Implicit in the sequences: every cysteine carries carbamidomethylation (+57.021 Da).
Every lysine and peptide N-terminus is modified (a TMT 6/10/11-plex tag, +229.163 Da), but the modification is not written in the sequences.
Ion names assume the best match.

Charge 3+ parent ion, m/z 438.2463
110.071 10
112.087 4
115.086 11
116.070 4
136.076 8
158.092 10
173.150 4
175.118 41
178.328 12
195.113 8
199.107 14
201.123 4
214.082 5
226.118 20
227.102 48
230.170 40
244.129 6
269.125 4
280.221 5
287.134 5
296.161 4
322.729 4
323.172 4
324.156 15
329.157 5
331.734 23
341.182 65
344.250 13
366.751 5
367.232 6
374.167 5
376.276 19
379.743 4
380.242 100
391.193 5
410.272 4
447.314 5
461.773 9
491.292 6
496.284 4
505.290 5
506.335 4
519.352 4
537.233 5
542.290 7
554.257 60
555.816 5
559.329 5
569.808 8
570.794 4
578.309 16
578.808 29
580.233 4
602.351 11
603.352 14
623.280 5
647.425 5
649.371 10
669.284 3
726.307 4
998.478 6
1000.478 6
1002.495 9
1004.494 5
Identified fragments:
175.118	y1
391.193	y3
554.257	y4
669.284	y5
726.307	y6
322.729	b2++
380.242	b3++
461.773	b4++
505.290	b5++
569.808	b6++
158.092	y1-NH3
287.134	y2-NH3
374.167	y3-NH3
537.233	y4-NH3
496.284	b5-H2O++
112.087	R-NH3 immonium
136.076	Y immonium
230.170	whole tag
Peptide candidates:
#1 KGN[+0.9840]YSER - high, 99%
Modifications: deamidation on N3 | Chemical formula: C51[13C]8H95N13[15N]2O18 | Monoisotopic mass: 1311.7189 Da | Precursor error: -1.4 ppm | Bonds covered: 6 of 6 | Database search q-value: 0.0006 | Measured neutral mass: 1311.717 Da | Order taken from the database: none

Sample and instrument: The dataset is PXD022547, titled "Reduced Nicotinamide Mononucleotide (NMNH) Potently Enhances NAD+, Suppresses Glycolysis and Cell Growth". Sample source (organism): Homo sapiens. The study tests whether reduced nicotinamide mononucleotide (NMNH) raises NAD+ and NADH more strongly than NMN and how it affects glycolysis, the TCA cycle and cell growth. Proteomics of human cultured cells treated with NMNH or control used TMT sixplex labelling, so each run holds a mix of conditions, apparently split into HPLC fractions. The digesting enzyme was trypsin. Peptides were fragmented with HCD and the spectra were recorded on Orbitrap Fusion Lumos.